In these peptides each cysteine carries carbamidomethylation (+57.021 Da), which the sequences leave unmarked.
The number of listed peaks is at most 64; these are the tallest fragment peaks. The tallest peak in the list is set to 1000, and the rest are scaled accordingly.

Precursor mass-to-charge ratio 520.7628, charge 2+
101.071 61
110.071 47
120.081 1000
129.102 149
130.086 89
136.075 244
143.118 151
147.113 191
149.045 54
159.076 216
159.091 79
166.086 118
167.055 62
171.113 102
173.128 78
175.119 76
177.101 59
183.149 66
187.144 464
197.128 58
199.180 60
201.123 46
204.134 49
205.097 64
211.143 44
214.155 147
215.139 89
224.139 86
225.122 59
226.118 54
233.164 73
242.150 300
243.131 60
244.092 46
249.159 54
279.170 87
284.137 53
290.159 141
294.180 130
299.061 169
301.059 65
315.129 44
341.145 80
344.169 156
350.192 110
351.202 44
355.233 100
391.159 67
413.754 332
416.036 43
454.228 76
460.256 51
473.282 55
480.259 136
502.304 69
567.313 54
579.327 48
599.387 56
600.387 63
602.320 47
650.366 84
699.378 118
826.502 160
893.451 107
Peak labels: Imm-F 120.081, y(1) 147.113, y(1)-H2O 129.102, y(2) 294.180, y(1)-NH3 130.086, y(5) 650.366, b(4) 391.159, a(2) 205.097, y(4) 579.327
Rank 1: TMGTAERFK
Confidence: moderate
Close rivals: VAM(+15.99)RDTGFK, very low
Different peptides fit this precursor.
Neutral mass: 1039.511 Da

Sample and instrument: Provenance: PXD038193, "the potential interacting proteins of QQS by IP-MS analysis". Sample: Arabidopsis thaliana. Conditions of this sample: material: anthers; time: flower stage 12-15; genotype: QQS overexpression (35S:QQS-GFP); extract: anti-GFP immunoprecipitation. Proteins were digested with trypsin. The fragmentation method was HCD, and the measurements were made on LTQ.